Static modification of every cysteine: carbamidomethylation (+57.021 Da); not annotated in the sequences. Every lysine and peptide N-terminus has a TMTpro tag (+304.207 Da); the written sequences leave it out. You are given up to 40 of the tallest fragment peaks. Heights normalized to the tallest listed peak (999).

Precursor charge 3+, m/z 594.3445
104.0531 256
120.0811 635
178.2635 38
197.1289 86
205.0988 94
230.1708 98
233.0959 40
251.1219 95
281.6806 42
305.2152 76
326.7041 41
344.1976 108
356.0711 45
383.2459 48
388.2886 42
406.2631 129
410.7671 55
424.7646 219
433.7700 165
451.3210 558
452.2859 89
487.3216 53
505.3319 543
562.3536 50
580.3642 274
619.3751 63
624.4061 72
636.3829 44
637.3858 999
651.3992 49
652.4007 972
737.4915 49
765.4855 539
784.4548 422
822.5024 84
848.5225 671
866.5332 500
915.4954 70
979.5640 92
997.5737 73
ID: TVFLTMFGEK, probability 0.99
PTMs: only the fixed ones; Precursor error: +1.5 ppm; Matched intensity: 85%; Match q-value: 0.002; Residues whose order the peaks leave open: none
Peak labels: {"451.3210": "y1", "580.3642": "y2", "637.3858": "y3", "784.4548": "y4", "915.4954": "y5", "406.2631": "b1", "505.3319": "b2", "652.4007": "b3", "765.4855": "b4", "866.5332": "b5", "997.5737": "b6", "562.3536": "y2-H2O", "281.6806": "y2-H2O^2", "619.3751": "y3-H2O", "487.3216": "b2-H2O", "848.5225": "b5-H2O", "979.5640": "b6-H2O", "624.4061": "a3", "737.4915": "a4", "205.0988": "internal-FG", "233.0959": "internal-TM", "104.0531": "Imm-M", "120.0811": "Imm-F", "305.2152": "tag ion"}

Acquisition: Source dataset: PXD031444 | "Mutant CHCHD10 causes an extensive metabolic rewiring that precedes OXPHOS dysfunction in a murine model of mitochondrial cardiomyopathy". Sampled organism(s): Mus musculus. Experimental condition: material: heart. The digesting enzyme was trypsin. Fragmentation: HCD; instrument: Orbitrap Fusion Lumos.